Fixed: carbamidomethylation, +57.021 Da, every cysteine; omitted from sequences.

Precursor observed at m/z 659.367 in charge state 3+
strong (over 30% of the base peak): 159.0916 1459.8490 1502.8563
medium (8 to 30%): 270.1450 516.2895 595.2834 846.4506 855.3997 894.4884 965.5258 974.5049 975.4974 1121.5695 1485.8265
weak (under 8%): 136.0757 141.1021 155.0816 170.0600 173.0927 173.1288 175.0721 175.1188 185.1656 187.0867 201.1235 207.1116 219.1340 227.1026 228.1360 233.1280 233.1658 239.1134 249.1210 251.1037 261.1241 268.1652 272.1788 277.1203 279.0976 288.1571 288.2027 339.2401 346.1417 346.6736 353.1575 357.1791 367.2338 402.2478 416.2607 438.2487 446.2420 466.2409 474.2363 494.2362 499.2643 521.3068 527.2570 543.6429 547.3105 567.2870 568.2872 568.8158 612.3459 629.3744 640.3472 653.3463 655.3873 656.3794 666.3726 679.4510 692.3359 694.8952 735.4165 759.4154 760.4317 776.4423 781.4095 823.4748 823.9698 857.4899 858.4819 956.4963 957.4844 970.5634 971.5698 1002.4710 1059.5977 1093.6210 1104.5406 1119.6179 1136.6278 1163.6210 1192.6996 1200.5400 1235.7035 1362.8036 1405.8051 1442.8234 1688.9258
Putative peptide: SSLWPGLVK(+43.01)ALQHNLNR
How sure: fairly confident, 85%
PTMs: carbamylation on K9 | Molecular formula: C88H142N28O24 | Theoretical neutral mass: 1975.0752 Da | Cleavages seen: 13 of 16 | Protein's organism: Pseudomonas aeruginosa | Order not fixed by the main ion series: G6-L7, L15-N16
Peaks accounted for: {"W immonium": 159.0916, "b2": 175.0721, "y1": 175.1188, "int. PGL": 268.1652, "b3-H2O": 270.1450, "b3": 288.1571, "int. PGLV": 367.2338, "y3": 402.2478, "a4": 446.2420, "b4": 474.2363, "y4-NH3": 499.2643, "y4": 516.2895, "y9 2+": 568.8158, "y5": 653.3463, "y11-NH3 2+": 666.3726, "y12-NH3 2+": 694.8952, "y6": 781.4095, "y7": 894.4884, "y8": 965.5258, "y9-NH3": 1119.6179, "y9": 1136.6278, "y10": 1235.7035, "y12": 1405.8051, "y13-NH3": 1485.8265, "y13": 1502.8563, "y14": 1688.9258}

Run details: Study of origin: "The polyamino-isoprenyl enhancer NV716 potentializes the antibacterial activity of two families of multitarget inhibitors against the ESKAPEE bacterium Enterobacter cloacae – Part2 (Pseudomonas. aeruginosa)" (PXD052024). Sample source (organism): Pseudomonas aeruginosa BWHPSA046. Sample conditions: strain: PAO1; material: total cell lysate; extract: streptavidin enrichment of desthiobiotin-clicked proteins. The peptides result from digestion with trypsin. Measured on Q Exactive Plus. Note that fragments of known charge are reported as if singly charged.